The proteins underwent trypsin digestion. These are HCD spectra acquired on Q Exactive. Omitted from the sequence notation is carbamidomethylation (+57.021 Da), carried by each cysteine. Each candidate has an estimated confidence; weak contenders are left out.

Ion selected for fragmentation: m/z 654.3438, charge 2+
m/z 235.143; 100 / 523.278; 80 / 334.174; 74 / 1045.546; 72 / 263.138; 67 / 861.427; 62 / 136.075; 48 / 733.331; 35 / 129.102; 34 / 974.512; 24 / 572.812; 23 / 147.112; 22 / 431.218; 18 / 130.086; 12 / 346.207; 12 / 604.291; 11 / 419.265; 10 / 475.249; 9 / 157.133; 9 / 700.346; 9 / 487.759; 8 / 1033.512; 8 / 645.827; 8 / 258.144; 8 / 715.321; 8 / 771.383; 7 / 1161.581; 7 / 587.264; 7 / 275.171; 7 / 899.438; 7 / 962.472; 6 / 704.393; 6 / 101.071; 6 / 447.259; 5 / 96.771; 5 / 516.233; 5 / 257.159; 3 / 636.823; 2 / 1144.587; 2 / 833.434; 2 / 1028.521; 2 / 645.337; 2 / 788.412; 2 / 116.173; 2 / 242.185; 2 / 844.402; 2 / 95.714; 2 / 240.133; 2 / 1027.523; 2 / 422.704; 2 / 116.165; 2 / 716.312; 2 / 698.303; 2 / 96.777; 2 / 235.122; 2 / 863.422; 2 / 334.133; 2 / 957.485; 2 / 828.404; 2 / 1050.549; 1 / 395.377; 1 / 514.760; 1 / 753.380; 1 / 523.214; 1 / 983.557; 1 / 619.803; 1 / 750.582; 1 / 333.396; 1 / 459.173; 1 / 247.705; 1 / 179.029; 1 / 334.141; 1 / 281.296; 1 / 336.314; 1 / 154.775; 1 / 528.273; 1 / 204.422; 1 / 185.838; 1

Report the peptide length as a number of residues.
Residue count: 11.

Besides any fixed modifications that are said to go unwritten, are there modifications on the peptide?
None to report.

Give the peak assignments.
- y_1 +K, 147.112
- y_2 +Q, 275.171
- y_3 +A, 346.207
- y_4 +E, 475.249
- y_5 +E, 604.291
- y_6 +E, 733.331
- y_7 +K, 861.427
- y_7^2, 431.218
- y_8 +I, 974.512
- y_8^2, 487.759
- y_9 +A, 1045.546
- y_9^2, 523.278
- y_10^2 +V, 572.812
- b_2 +YV, 263.138
- b_3 +A, 334.174
- b_4 +I, 447.259
- b_6 +KE, 704.393
- b_7 +E, 833.434
- b_8 +E, 962.472
- b_9 +A, 1033.512
- b_10 +Q, 1161.581
- y_1-H2O, 129.102
- y_1-NH3, 130.086
- y_2-H2O, 257.159
- y_2-NH3, 258.144
- y_5-NH3, 587.264
- y_6-H2O, 715.321
- y_6-NH3, 716.312
- y_7-NH3, 844.402
- y_7-NH3^2, 422.704
- y_8-NH3, 957.485
- y_9-NH3, 1028.521
- y_9-NH3^2, 514.760
- a_2, 235.143
- a_4, 419.265
- precursor-H2O^2, 645.337
- precursor-NH3^2, 645.827
- int(IK), 242.185
- int(EEEA), 459.173
- imm. Q, 101.071
- imm. Y, 136.075

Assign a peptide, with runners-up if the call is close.
YVAIKEEEAQK
Reliability: very strong, 99%

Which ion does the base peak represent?
The ion a_2 gives the peak at m/z 235.143; it corresponds to the first 2 residues (YV), charge 1+, minus CO.

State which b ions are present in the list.
b2, b3, b4, b6, b7, b8, b9 and b10.

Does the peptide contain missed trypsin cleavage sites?
1 found, after K5.